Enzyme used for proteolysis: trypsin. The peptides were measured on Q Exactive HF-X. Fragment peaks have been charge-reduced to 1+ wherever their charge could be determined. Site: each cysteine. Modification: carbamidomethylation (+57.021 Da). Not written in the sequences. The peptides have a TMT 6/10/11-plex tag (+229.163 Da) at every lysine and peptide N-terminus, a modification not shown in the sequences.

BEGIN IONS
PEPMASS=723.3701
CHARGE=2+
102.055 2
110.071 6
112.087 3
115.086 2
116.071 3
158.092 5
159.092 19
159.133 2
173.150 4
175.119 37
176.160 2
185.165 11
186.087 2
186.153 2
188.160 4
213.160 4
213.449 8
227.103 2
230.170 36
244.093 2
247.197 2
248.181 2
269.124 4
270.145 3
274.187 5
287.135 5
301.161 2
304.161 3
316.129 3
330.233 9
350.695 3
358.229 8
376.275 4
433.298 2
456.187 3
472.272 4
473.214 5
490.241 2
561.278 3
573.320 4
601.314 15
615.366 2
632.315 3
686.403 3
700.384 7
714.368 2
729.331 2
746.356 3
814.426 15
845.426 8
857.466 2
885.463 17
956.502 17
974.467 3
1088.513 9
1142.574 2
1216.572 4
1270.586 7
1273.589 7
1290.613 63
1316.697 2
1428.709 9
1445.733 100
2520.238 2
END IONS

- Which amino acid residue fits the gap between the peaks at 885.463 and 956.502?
  The difference is 71.039, which corresponds to alanine (A), residue mass 71.037.

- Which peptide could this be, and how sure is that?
  1) QNEVNAAWER 99%

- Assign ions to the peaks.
  102.055 -> imm. E, 112.087 -> imm. R-NH3, 158.092 -> y1-NH3, 159.092 -> imm. W, 175.119 -> y1, 230.170 -> whole tag, 287.135 -> y2-NH3, 304.161 -> y2, 330.233 -> a1, 358.229 -> b1, 472.272 -> b2, 473.214 -> y3-NH3, 490.241 -> y3, 561.278 -> y4, 573.320 -> a3, 601.314 -> b3, 632.315 -> y5, 700.384 -> b4, 714.368 -> prec-H2O^2, 729.331 -> y6-NH3, 746.356 -> y6, 814.426 -> b5, 845.426 -> y7, 857.466 -> a6, 885.463 -> b6, 956.502 -> b7, 974.467 -> y8, 1088.513 -> y9, 1142.574 -> b8, 1445.733 -> prec

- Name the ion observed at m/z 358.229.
  Ion b1 is the peak at m/z 358.229: the first residue (Q), charge 1+.

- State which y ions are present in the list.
  y1, y2, y3, y4, y5, y6, y7, y8 and y9.